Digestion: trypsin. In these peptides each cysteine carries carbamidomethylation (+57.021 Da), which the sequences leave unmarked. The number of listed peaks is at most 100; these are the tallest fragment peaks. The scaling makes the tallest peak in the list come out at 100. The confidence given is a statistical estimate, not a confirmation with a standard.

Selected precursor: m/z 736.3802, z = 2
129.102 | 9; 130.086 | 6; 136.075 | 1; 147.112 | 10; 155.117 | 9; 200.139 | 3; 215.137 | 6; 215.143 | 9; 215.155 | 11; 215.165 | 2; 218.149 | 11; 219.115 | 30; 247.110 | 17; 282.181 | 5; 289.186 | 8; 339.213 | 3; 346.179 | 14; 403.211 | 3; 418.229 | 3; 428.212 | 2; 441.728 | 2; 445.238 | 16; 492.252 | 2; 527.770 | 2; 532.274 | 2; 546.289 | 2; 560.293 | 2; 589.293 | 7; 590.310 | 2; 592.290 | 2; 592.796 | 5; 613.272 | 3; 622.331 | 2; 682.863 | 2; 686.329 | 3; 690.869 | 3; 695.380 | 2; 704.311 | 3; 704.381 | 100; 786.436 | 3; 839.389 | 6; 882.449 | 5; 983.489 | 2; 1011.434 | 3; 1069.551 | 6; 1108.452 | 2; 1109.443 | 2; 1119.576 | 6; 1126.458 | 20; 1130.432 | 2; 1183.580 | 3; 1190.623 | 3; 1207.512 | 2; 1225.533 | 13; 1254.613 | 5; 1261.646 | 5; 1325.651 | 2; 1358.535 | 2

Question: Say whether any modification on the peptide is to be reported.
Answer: Yes. Mods: oxidation on M2.

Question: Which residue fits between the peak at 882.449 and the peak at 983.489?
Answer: The gap amounts to 101.040; the matching residue is threonine (T) at residue mass 101.048.

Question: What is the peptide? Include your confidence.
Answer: VM(ox)RPGEPVTAEAAK
ID confidence: 99%

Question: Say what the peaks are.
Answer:
- y1-H2O, 129.10
- y1-NH3, 130.09
- y1, 147.11
- y2-H2O, 200.14
- y2, 218.15
- a2, 219.12
- b2, 247.11
- y3, 289.19
- b3-CH4SO, 339.21
- b3, 403.21
- y4, 418.23
- b8^2+, 441.73
- b9^2+, 492.25
- b10^2+, 527.77
- y6, 590.31
- b11^2+, 592.29
- b6-CH4SO, 622.33
- b6, 686.33
- prec-CH4SO^2+, 704.38
- y8, 786.44
- b8, 882.45
- b9, 983.49
- y11, 1069.55
- b11-CH4SO, 1119.58
- b11, 1183.58
- b12, 1254.61
- b13-CH4SO, 1261.65
- b13, 1325.65

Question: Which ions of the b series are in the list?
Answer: b2, b3, b6, b8, b9, b10, b11, b12 and b13.

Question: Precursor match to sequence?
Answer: The m/z should be 736.3823 in theory, so the error is -2.9 ppm.

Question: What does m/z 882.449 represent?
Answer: The ion at m/z 882.449 is b8, corresponding to the first 8 residues (VMRPGEPV), charge 1+.